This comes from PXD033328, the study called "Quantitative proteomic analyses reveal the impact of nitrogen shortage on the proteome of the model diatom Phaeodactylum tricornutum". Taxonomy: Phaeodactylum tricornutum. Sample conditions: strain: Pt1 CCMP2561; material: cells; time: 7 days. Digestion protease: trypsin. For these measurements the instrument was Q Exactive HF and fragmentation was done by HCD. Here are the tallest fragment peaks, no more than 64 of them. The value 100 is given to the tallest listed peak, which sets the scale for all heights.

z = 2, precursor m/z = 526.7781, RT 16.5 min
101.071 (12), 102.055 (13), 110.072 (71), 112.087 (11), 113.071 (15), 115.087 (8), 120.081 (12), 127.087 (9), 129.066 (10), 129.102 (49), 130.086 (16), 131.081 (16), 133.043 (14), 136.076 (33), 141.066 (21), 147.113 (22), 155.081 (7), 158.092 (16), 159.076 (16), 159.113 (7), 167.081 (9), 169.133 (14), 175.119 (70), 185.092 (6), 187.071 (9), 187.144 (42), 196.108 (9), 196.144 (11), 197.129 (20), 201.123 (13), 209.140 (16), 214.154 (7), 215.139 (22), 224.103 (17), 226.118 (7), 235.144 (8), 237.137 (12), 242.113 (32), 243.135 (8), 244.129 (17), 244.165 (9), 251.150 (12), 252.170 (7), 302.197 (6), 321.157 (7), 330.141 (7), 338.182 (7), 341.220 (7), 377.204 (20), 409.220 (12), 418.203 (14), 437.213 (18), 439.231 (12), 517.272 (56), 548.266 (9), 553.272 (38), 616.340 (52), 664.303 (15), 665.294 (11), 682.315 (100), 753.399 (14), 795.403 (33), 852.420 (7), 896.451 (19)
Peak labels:
110.072: immonium H
175.119: y1
517.272: y5
616.340: y6
377.204: y7²⁺
437.213: b4
159.076: a2
158.092: y1-NH3
418.203: y4
753.399: y7
409.220: a4
112.087: immonium R-NH3
187.071: b2
330.141: y3-NH3
Proposed sequence: ADLHVVAGDR - 99%
Modifications: none
Molecular formula: C44H73N15O15
Observed mass: 1051.542 Da
Residues the ladder does not order: A1-D2, A7-D9